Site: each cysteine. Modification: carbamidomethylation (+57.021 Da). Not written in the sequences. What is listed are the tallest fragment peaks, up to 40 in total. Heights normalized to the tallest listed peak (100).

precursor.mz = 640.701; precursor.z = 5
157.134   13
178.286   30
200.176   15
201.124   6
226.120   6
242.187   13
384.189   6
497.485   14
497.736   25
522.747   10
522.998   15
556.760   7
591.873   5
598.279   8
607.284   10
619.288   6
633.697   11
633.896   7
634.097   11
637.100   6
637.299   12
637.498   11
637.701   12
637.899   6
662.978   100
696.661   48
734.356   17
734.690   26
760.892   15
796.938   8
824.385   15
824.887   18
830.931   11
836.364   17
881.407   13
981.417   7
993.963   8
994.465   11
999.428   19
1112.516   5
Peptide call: QVLCYDGYLTPQNPANQHHCIGASYHR (0.90)
PTMs: only the fixed ones
Chemical formula: C138H203N43O42S2
Theoretical neutral mass: 3198.4512 Da
Intensity explained: 60%
Backbone bonds with an ion: 7 of 26
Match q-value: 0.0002
Organism: Escherichia coli
Observed mass: 3198.469 Da
Stretches of unproven order: Q1-G7, P11-Q12, P14-Q17, H18-R27
Interpreted peaks:
  226.120 int PQ
  619.288 y10²⁺
  637.100 prec-H2O⁵⁺
  637.299 prec-NH3⁵⁺
  637.498 prec-NH3⁵⁺+i
  637.701 prec-NH3⁵⁺+2i
  637.899 prec-NH3⁵⁺+3i
  662.978 y17³⁺
  696.661 y18³⁺
  734.356 y19³⁺
  734.690 y19³⁺+i
  824.385 y14²⁺
  824.887 y14²⁺+i
  836.364 b7
  881.407 y15²⁺
  981.417 b8-H2O
  993.963 y17²⁺
  994.465 y17²⁺+i
  999.428 b8
  1112.516 b9

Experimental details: Source organism: Escherichia coli. The protein sample was treated with trypsin for digestion. The peptide ions were fragmented by HCD; the mass spectrometer was Orbitrap Fusion Lumos.